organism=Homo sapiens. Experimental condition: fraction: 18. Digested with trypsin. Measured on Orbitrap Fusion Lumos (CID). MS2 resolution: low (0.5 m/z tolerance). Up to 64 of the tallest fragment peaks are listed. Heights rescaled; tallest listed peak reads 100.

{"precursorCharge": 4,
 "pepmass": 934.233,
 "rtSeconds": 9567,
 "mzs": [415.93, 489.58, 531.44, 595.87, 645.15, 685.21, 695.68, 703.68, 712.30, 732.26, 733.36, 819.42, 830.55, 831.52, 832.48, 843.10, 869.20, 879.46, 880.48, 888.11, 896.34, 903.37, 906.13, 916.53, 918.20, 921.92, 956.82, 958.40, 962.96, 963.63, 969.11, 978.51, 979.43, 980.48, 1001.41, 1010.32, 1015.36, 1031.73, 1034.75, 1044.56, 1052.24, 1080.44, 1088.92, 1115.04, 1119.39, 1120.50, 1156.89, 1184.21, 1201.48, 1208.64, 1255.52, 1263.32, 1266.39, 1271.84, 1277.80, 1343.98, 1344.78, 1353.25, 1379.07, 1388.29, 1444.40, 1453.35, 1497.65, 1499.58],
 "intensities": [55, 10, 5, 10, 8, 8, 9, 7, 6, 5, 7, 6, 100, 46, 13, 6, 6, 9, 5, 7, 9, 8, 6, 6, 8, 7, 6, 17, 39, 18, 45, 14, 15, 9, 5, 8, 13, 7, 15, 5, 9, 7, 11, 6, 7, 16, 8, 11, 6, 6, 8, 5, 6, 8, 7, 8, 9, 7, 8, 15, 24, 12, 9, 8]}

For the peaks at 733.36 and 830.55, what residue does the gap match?
The interval measures 97.19 and matches proline (P), residue mass 97.05.

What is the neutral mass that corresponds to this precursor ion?
3732.903 Da, the result of (m/z minus 1.00728) times 4.

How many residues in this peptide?
28 residues long.

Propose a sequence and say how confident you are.
  (tmt)-SDVNSFVTEC(cam)EPSELFQLQTYSLPPFLK(tmt), 0.99

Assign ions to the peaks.
733.36 y4; 830.55 y5; 415.93 y5²⁺; 1119.39 y17²⁺; 1379.07 y21²⁺; 531.44 b3; 645.15 b4; 732.26 b5; 879.46 b6; 978.51 b7; 1208.64 b9; 1497.65 b11; 1277.80 y9-NH3; 831.52 y5 iso1; 880.48 b6 iso1